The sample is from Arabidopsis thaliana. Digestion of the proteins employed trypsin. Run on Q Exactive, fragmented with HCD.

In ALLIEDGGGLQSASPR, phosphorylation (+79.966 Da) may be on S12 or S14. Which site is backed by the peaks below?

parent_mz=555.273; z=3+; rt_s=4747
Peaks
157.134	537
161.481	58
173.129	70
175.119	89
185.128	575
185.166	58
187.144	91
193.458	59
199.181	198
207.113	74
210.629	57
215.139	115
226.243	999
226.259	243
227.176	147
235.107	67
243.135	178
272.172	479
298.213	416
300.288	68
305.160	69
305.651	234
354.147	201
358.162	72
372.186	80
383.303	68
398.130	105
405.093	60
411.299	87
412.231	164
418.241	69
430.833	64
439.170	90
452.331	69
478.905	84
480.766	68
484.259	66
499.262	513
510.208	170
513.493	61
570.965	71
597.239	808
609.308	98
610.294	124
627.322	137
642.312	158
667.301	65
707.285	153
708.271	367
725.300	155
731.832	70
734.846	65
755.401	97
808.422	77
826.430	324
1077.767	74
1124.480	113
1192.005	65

Take y3 at 439.170 and y4 at 510.208: this evidence fits S14 and not S12. Site = S14; peptide = ALLIEDGGGLQSAS[Phospho]PR.

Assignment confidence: near certain
Annotation: 157.134 a2, 175.119 y1, 185.128 b2, 199.181 int(LL-CO), 215.139 int(IE-CO), 227.176 int(LL), 243.135 int(IE), 272.172 y2, 298.213 b3, 354.147 y6-H2O 2+, 358.162 int(IED), 383.303 a4, 411.299 b4, 412.231 y4-H3PO4, 439.170 y3, 499.262 y5-H3PO4, 510.208 y4, 597.239 y5, 627.322 y6-H3PO4, 707.285 y6-H2O, 708.271 y6-NH3, 725.300 y6, 731.832 y14-NH3 2+, 808.422 b9-H2O, 826.430 b9, 1124.480 y11